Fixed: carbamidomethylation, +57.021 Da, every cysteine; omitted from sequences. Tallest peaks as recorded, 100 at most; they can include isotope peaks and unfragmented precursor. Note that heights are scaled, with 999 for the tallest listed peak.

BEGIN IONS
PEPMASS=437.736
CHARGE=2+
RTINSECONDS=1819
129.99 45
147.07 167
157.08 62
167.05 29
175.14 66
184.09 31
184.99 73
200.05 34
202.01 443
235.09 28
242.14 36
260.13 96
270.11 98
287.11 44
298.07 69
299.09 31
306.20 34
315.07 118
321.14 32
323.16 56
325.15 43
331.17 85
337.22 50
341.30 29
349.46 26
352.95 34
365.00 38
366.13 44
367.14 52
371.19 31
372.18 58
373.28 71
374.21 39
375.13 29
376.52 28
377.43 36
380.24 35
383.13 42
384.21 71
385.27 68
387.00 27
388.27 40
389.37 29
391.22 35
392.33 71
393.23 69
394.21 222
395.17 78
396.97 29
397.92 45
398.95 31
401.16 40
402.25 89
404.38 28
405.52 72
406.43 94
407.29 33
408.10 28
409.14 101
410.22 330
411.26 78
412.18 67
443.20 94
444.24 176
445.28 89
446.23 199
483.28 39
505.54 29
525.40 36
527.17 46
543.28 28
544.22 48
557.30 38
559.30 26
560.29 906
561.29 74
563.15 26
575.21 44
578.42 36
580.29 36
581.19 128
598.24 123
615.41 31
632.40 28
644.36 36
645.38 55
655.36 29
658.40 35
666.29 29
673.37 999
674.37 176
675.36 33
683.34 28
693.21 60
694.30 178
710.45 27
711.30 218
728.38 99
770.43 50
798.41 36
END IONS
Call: SNINDAIK, very strong
Modifications: none
Calculated monoisotopic mass: 873.4556 Da
From protein: Chromosome partition protein Smc (p115, Q5ZZM9)
Location: 38-45
Protein's organism: Mesomycoplasma hyopneumoniae
Neutral mass: 873.457 Da
Fragment ions: 147.07 (y1), 184.09 (b2-H2O), 184.99 (b2-NH3), 202.01 (b2), 242.14 (y2-H2O), 260.13 (y2), 287.11 (a3), 298.07 (b3-NH3), 315.07 (b3), 331.17 (y3), 394.21 (y7²⁺), 446.23 (y4), 527.17 (b5-NH3), 543.28 (y5-NH3), 544.22 (b5), 560.29 (y5), 561.29 (y5 isotope), 598.24 (b6-NH3), 655.36 (y6-H2O), 673.37 (y6), 674.37 (y6 isotope), 711.30 (b7-NH3), 728.38 (b7)

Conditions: The study covers Mesomycoplasma hyopneumoniae 232 and Mycoplasma feriruminatoris. Washed cell pellets lysed in urea or SDS (FASP) buffer, reduced, alkylated, digested with Lys-C then trypsin, C18 desalted; nanoLC C18 120 min gradient on LTQ-Orbitrap Velos Pro, positive DDA top-20 CID. Conditions of this sample: strain: 232; material: cells; medium: Hayflick medium without glucose with 0.5% sodium pyruvate; time: 48 h growth. Protein cleavage by trypsin. Mass spectrometer LTQ Orbitrap Velos, fragmentation CID. Fragment tolerance: 0.5 m/z.